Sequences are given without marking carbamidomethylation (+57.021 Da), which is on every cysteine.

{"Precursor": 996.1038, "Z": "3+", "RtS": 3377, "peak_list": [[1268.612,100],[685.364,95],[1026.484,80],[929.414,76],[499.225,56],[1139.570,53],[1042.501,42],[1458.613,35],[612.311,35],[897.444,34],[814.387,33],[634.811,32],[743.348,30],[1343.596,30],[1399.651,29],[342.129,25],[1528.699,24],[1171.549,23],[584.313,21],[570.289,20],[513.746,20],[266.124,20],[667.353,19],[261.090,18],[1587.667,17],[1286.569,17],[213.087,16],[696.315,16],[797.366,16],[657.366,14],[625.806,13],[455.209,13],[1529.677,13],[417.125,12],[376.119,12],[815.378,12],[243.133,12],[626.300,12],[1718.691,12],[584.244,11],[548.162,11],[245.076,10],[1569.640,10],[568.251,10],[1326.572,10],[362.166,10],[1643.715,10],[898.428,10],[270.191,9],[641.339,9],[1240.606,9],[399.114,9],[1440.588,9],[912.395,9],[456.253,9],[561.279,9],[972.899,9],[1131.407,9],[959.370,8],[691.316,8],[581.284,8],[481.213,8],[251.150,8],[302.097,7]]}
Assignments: y4 = 362.166, y5 +H = 499.225, y6 +L = 612.311, y7 +M = 743.348, y8 +A = 814.387, y9 +D = 929.414, y10 +I = 1042.501, y11 +E = 1171.549, y12 +D = 1286.569, y13 +G = 1343.596, y14 +D = 1458.613, y15 +E = 1587.667, y16 +M = 1718.691, b2 +LR = 270.191, b11 = 1268.612, b11^2 = 634.811, b12 +M = 1399.651, b13 +E = 1528.699, b14 +D = 1643.715, b17^2 +GDE = 972.899, y5-H2O = 481.213, y8-NH3 = 797.366, y9-NH3 = 912.395, y13-NH3 = 1326.572, y14-H2O = 1440.588, y15-H2O = 1569.640, b11-H2O^2 = 625.806, b11-NH3^2 = 626.300, b12-H2O^2 = 691.316, internal-PD = 213.087, internal-EL = 243.133, internal-DE = 245.076, internal-LH = 251.150, internal-ME = 261.090, internal-HQ = 266.124, internal-EDG = 302.097, internal-PDE = 342.129, internal-DME = 376.119, internal-EDGD = 417.125
Leading candidate: LRAEQTPDELDMEDGDEIDAMLHQTGG (firm, 99%)
Chemical formula: C121H192N34O50S2 | Matched intensity: 62% | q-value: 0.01 | Measured neutral mass: 2985.290 Da | Stretches of unproven order: L1-R2, A3-D11, Q24-G27

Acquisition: The protease used was trypsin. Tandem mass spectra were obtained on Q Exactive HF.